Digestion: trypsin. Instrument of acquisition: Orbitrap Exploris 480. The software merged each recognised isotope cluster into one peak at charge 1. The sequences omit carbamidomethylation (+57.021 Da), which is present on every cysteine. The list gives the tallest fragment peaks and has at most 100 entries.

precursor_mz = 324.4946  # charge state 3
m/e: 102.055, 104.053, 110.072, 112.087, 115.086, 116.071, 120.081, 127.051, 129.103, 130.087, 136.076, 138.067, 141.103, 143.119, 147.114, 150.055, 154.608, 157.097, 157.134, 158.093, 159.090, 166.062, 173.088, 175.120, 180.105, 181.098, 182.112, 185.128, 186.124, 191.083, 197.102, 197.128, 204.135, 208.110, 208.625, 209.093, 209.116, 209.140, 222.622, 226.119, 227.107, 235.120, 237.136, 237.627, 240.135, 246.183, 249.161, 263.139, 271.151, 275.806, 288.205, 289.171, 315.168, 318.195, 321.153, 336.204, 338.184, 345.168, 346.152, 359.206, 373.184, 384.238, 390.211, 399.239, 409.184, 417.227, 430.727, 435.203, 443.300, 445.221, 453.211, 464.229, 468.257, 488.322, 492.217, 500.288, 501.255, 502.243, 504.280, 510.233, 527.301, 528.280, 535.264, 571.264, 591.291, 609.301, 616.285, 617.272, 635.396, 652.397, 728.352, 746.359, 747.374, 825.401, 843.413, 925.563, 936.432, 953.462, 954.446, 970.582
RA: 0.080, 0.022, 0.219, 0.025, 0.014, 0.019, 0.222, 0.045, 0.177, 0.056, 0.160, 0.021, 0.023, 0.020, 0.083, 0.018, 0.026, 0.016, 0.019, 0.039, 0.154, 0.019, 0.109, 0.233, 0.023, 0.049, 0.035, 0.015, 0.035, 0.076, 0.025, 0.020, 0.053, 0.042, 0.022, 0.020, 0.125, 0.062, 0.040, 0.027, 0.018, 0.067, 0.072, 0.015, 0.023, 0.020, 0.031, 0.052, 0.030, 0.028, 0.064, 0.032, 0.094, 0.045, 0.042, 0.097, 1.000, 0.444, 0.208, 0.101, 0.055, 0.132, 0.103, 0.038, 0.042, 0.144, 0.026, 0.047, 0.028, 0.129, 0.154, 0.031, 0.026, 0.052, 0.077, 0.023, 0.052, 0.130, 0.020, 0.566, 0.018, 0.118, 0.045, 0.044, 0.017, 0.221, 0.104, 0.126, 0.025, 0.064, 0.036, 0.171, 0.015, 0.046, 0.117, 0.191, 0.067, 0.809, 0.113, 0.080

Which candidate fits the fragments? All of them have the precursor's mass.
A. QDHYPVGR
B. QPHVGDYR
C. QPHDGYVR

QPHVGDYR, choice B. How many b and y ions match? 3 for A, 9 for B and 5 for C.

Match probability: 99%
Identified fragments: 338.184 [y2]; 510.233 [y4]; 345.168 [b3-H2O]; 175.120 [y1]; 609.301 [y5]; 110.072 [immonium H]; 346.152 [b3-NH3]; 129.103 [VG-CO internal]; 746.359 [y6]; 136.076 [immonium Y]; 453.211 [y3]; 502.243 [b5-NH3]; 445.221 [b4-NH3]; 617.272 [b6-NH3]; 843.413 [y7]; 173.088 [b3-H2O^2]; 616.285 [b6-H2O]; 492.217 [y4-H2O]; 237.136 [HV internal]; 235.120 [PH internal]; 209.140 [HV-CO internal]; 501.255 [b5-H2O]; 435.203 [y3-H2O]; 825.401 [y7-H2O]; 208.110 [b2-H2O]; 321.153 [y2-NH3]; 409.184 [HVGD internal]; 222.622 [b4-H2O^2]; 158.093 [y1-NH3]; 728.352 [y6-H2O]; 226.119 [b2]; 112.087 [immonium R-NH3]; 209.093 [b2-NH3]; 227.107 [y3^2]; 591.291 [y5-H2O]; 157.097 [VG internal]